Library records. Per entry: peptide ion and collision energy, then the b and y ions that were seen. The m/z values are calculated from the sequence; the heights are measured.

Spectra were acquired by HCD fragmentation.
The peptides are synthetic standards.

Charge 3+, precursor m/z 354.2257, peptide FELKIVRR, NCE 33
(175.12 : 94) [y1]
(272.19 : 11) [y4^2]
(277.12 : 9) [b2]
(331.22 : 6) [y2]
(336.24 : 45) [y5^2]
(392.78 : 100) [y6^2]
(430.29 : 14) [y3]
(457.30 : 84) [y7^2]
(543.37 : 20) [y4]
(671.47 : 9) [y5]

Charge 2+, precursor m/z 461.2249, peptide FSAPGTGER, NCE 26
(175.12 : 2) [y1]
(235.11 : 13) [b2]
(306.14 : 2) [b3]
(308.66 : 66) [y6^2]
(344.17 : 21) [y7^2]
(361.18 : 2) [y3]
(462.23 : 3) [y4]
(519.25 : 15) [y5]
(616.30 : 100) [y6]
(687.34 : 30) [y7]
(774.37 : 20) [y8]

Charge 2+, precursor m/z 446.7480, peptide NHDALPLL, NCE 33
(132.10 : 23) [y1]
(245.19 : 5) [y2]
(252.11 : 15) [b2]
(342.24 : 6) [y3]
(367.14 : 13) [b3]
(438.17 : 52) [b4]
(551.26 : 100) [b5]
(648.31 : 8) [b6]
(761.39 : 4) [b7]

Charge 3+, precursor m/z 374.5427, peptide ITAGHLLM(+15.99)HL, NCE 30
(132.10 : 24) [y1]
(215.14 : 20) [b2]
(269.16 : 100) [y2]
(343.20 : 9) [b4]
(390.22 : 46) [y6^2]
(416.20 : 19) [y3]
(418.73 : 37) [y7^2]
(454.24 : 41) [y8^2]
(480.26 : 26) [b5]
(495.76 : 10) [b9^2]
(504.77 : 47) [y9^2]
(529.28 : 28) [y4]
(593.34 : 23) [b6]
(642.36 : 48) [y5]
(779.42 : 8) [y6]
(836.44 : 19) [y7]

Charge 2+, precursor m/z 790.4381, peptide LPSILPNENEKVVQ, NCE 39
(147.08 : 22) [y1]
(211.14 : 24) [b2]
(246.14 : 14) [y2]
(298.18 : 100) [b3]
(411.26 : 35) [b4]
(473.31 : 9) [y4]
(524.34 : 6) [b5]
(528.77 : 1) [y9^2]
(602.35 : 2) [y5]
(716.39 : 2) [y6]
(959.48 : 1) [y8]
(1056.53 : 10) [y9]
(1107.57 : 2) [b10]
(1169.62 : 2) [y10]

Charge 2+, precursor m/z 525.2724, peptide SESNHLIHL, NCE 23
(132.10 : 4) [y1]
(217.08 : 24) [b2]
(269.16 : 43) [y2]
(304.11 : 2) [b3]
(373.72 : 5) [y6^2]
(382.24 : 7) [y3]
(417.24 : 41) [y7^2]
(459.73 : 100) [b8^2]
(481.76 : 10) [y8^2]
(495.33 : 8) [y4]
(555.22 : 10) [b5]
(632.39 : 10) [y5]
(668.30 : 16) [b6]
(746.43 : 4) [y6]
(781.38 : 45) [b7]
(833.46 : 35) [y7]
(918.44 : 6) [b8]

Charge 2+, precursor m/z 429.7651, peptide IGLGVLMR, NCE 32
(171.11 : 22) [b2]
(175.12 : 13) [y1]
(284.20 : 1) [b3]
(306.16 : 6) [y2]
(341.22 : 2) [b4]
(419.24 : 19) [y3]
(440.29 : 1) [b5]
(518.31 : 12) [y4]
(575.33 : 79) [y5]
(688.42 : 27) [y6]
(745.44 : 100) [y7]

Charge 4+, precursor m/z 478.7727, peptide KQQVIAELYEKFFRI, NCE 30
(132.10 : 20) [y1]
(288.20 : 4) [y2]
(385.22 : 24) [b3]
(484.29 : 78) [b4]
(501.77 : 16) [y7^2]
(558.32 : 30) [y8^2]
(582.34 : 18) [y4]
(597.37 : 10) [b5]
(601.82 : 10) [b10^2]
(622.84 : 16) [y9^2]
(658.36 : 100) [y10^2]
(710.43 : 14) [y5]
(714.90 : 17) [y11^2]
(839.48 : 23) [y6]
(1002.54 : 20) [y7]

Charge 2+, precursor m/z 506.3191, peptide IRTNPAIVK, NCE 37
(147.11 : 47) [y1]
(243.15 : 3) [b4^2]
(246.18 : 33) [y2]
(270.19 : 3) [b2]
(291.67 : 34) [b5^2]
(327.19 : 15) [b6^2]
(359.27 : 4) [y3]
(383.73 : 2) [b7^2]
(485.28 : 80) [b4]
(527.36 : 3) [y5]
(582.34 : 2) [b5]
(653.37 : 100) [b6]
(742.45 : 2) [y7]
(766.46 : 76) [b7]
(865.53 : 12) [b8]

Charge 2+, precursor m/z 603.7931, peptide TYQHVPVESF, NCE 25
(166.09 : 53) [y1]
(253.12 : 80) [y2]
(265.12 : 6) [b2]
(363.68 : 6) [b6^2]
(382.16 : 8) [y3]
(393.18 : 2) [b3]
(413.22 : 7) [b7^2]
(477.74 : 11) [b8^2]
(521.25 : 15) [b9^2]
(530.24 : 18) [b4]
(578.28 : 19) [y5]
(629.30 : 100) [b5]
(677.35 : 2) [y6]
(726.36 : 5) [b6]
(814.41 : 1) [y7]
(825.43 : 26) [b7]
(942.47 : 5) [y8]
(954.47 : 41) [b8]
(1041.50 : 13) [b9]